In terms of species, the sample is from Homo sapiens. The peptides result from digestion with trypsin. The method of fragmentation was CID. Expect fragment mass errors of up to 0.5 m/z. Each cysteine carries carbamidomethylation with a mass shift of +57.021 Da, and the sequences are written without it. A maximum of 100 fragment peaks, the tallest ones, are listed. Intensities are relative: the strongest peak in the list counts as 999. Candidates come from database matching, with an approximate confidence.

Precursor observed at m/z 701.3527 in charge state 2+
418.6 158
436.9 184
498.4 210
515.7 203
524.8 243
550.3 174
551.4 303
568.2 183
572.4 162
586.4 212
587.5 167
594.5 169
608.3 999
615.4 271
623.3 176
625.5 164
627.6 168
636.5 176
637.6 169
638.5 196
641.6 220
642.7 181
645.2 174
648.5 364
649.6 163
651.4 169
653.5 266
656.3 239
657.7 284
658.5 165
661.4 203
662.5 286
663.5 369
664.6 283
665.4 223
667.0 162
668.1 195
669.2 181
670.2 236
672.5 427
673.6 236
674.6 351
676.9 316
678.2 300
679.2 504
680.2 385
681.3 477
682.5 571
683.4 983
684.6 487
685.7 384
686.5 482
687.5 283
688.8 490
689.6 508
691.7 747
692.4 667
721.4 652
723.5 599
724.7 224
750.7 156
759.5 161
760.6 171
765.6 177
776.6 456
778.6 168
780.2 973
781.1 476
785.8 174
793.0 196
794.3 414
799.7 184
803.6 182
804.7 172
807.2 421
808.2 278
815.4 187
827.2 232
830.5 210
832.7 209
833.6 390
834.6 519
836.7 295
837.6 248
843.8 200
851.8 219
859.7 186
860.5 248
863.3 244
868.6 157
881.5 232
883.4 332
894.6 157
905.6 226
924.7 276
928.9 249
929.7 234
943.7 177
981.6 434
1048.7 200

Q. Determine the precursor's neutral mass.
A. 1400.691 Da [(m/z − 1.00728) × 2].

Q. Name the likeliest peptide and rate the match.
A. SEGFFLIGSTTSR (99%)

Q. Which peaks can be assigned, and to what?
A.
y6 608.3
precursor-H2O++ 692.4
y7 721.4
y8 834.6
b6 681.3
y9 981.6
b7 794.3
y5 551.4
b5 568.2
b5-H2O 550.3

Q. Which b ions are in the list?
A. b5, b6 and b7.

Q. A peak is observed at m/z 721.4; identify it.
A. At m/z 721.4 the ion is y7, which denotes the last 7 residues (IGSTTSR), charge 1+.

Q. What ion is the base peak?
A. The ion y6 gives the peak at m/z 608.3; it corresponds to the last 6 residues (GSTTSR), charge 1+.

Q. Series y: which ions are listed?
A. y5, y6, y7, y8 and y9.